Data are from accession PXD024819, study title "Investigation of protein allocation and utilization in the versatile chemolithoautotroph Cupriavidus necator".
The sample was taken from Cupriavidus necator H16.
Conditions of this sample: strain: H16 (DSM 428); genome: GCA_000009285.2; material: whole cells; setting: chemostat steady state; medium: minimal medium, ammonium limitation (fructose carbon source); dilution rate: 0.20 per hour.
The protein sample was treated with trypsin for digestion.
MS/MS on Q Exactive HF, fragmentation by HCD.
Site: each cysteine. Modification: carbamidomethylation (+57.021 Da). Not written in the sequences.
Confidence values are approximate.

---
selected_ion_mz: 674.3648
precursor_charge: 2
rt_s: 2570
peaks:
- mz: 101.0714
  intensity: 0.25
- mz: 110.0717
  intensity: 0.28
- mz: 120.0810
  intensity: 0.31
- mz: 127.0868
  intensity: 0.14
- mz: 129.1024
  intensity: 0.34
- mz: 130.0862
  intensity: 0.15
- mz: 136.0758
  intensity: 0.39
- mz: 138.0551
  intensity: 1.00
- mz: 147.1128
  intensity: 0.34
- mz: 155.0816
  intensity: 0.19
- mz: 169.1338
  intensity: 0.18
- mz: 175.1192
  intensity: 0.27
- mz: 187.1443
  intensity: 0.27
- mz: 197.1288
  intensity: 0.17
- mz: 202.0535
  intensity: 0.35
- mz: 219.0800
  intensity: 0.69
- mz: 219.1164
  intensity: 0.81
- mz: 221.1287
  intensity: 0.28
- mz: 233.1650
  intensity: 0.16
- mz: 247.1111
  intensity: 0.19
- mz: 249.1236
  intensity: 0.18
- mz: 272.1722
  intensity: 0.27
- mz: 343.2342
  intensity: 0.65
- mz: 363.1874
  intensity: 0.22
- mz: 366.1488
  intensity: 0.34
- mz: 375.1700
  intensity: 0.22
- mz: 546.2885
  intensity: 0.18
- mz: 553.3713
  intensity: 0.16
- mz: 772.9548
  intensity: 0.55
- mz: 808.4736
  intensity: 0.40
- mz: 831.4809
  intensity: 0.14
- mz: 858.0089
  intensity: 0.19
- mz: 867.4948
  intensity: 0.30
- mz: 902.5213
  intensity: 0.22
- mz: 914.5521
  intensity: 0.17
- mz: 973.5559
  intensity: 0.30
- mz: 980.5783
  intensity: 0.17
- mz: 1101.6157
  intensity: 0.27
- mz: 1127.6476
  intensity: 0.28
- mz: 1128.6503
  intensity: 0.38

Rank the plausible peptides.
M[+15.9949]VQAAIELISEK, 99%

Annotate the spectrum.
219.1164: a2+, 129.1024: y1-H2O+, 147.1128: y1+, 973.5559: y9+, 1101.6157: y10+, 101.0714: immonium Q, 375.1700: b3+, 363.1874: y3+, 902.5213: y8+, 247.1111: b2+, 130.0862: y1-NH3+, 831.4809: y7+
Further peaks fit a co-eluting peptide: AM[+15.9949]FIEANPIPVK (2+), giving 219.0800: b2+, 343.2342: y3+, 366.1488: b3+, 553.3713: y5+, 867.4948: y8+, 980.5783: y9+, 1127.6476: y10+